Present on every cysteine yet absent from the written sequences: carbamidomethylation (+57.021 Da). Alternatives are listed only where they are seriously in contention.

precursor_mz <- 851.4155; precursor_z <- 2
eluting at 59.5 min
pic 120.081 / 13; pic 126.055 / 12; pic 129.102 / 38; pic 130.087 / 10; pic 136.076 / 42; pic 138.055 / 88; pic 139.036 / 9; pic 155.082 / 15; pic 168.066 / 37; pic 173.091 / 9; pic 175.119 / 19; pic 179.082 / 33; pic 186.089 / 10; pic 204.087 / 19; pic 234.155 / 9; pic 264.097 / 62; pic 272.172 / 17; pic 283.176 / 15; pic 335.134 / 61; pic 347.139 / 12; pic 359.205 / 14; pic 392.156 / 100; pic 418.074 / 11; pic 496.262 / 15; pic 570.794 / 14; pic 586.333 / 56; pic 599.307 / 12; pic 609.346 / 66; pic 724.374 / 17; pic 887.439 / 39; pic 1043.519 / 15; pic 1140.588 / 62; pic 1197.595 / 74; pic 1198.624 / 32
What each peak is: y1 (175.119); y2 (272.172); y3 (359.205); y4 (496.262); y5 (609.346); y6 (724.374); y7 (887.439); y9 (1043.519); y10 (1140.588); y10++ (570.794); y11 (1197.595); y11++ (599.307); b2 (264.097); b3 (335.134); b4 (392.156); a1 (179.082); internal GP (155.082); internal GAG (186.089); immonium Y (136.076)
Match: [Carbamyl]-YGAGIGPGVYDIHSPR 90%
PTMs: carbamylation on the N-terminus
Explained intensity: 65%
Cleavages seen: 13 of 15
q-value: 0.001
Precursor neutral mass: 1700.816 Da

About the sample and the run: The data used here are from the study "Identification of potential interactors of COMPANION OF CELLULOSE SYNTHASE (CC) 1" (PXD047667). Species sampled: Arabidopsis thaliana. Immunoprecipitation-mass spectrometry to identify proteins interacting with COMPANION OF CELLULOSE SYNTHASE 1 (CC1), a cellulose synthase complex component that maintains cellulose synthesis under salt stress. GFP-CC1 expressed in the cc1cc2 double mutant was pulled down with anti-GFP beads, with the plasma membrane marker GFP-Lti6b as negative control. Sample conditions: material: seedlings; time: 10 days growth; medium: liquid half-strength Murashige and Skoog with 1% sucrose; extract: microsomal fraction, anti-GFP immunoprecipitation. Digest: trypsin. Acquisition: HCD on Q Exactive HF.